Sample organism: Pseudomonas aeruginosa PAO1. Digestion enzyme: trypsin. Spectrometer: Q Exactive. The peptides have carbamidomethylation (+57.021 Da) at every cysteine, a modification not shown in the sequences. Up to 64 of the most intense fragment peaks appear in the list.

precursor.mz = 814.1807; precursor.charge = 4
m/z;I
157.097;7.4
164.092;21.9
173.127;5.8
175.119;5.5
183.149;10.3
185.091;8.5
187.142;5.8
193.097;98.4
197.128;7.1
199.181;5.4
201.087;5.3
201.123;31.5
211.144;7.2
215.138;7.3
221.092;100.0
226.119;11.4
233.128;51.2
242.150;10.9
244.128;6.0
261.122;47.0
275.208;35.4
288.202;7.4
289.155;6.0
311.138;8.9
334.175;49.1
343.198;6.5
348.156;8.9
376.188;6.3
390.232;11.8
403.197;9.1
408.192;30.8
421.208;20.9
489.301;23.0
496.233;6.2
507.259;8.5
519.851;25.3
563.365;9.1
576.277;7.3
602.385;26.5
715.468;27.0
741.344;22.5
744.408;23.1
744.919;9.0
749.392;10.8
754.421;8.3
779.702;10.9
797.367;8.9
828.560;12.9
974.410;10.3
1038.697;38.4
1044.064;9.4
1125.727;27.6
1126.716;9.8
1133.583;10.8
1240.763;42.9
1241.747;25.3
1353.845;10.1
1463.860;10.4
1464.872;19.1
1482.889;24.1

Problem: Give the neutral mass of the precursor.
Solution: 3252.694 Da, from (m/z − 1.00728) × 4.

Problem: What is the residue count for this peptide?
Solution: 29 amino acid residues.

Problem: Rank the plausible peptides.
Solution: GYLSPYFVNKPDTM(ox)AAELDSPLLLLVDKK
Confidence: 99%
Competing matches: none in contention

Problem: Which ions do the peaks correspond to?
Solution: int. SP-CO (157.097), int. LS-CO (173.127), int. PL-CO (183.149), int. SP (185.091), a2 (193.097), int. AE (201.087), int. LS (201.123), int. PL (211.144), b2 (221.092), int. PY-CO (233.128), int. DK (244.128), int. PY (261.122), y2 (275.208), int. YF (311.138), b3 (334.175), int. VDK (343.198), int. SPY (348.156), y3 (390.232), b4-H2O (403.197), int. PYF (408.192), b4 (421.208), y4 (489.301), int. PYFV (507.259), y9++ (519.851), y10++ (563.365), y5 (602.385), y6 (715.468), int. PYFVNK (749.392), y7 (828.560), y9 (1038.697), y10 (1125.727), y11 (1240.763), y12 (1353.845), y13-H2O (1464.872), y13 (1482.889)

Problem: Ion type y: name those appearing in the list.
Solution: y2, y3, y4, y5, y6, y7, y9, y10, y11, y12 and y13.

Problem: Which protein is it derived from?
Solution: Chaperonin GroEL (groEL, P30718), residues 198 to 226.

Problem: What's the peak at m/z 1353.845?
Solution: The ion y12 accounts for m/z 1353.845: the last 12 residues (LDSPLLLLVDKK), charge 1+.